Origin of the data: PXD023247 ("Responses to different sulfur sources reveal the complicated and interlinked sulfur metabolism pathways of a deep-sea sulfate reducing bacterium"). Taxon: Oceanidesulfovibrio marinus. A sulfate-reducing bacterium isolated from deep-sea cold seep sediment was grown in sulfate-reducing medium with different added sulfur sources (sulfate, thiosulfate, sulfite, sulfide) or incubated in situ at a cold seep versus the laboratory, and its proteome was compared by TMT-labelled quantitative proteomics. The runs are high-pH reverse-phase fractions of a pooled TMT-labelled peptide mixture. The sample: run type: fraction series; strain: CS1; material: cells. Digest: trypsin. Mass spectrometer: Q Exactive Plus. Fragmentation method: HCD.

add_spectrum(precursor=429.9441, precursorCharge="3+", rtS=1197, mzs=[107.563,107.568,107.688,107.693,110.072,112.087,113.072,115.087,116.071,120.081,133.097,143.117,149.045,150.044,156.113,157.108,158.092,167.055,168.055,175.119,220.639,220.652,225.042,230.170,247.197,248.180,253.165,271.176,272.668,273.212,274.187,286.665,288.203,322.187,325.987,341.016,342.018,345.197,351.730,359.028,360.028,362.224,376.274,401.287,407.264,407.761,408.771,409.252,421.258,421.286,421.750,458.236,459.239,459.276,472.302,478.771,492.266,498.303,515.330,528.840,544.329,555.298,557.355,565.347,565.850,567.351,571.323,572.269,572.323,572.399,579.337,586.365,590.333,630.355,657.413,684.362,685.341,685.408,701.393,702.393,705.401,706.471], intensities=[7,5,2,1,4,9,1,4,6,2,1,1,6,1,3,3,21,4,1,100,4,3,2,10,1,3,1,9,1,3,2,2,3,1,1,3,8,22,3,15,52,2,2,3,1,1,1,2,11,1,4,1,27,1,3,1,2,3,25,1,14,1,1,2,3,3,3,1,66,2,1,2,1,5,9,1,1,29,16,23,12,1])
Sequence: [TMT6plex]-K[TMT6plex]DVAALGR
Reliability: fair, 65%
Could also be: [TMT6plex]-AK[TMT6plex]NDLIR (speculative, 10%)
More than one sequence is compatible with the scan.
Labelled peaks for the first candidate: 175.119 y1; 158.092 y1-NH3; 701.393 y7; 230.170 intact tag; 112.087 imm R-NH3; 351.730 b2^2+; 472.302 b5^2+; 157.108 y1-H2O; 586.365 y6; 557.355 b7^2+; 528.840 b6^2+; 684.362 y7-NH3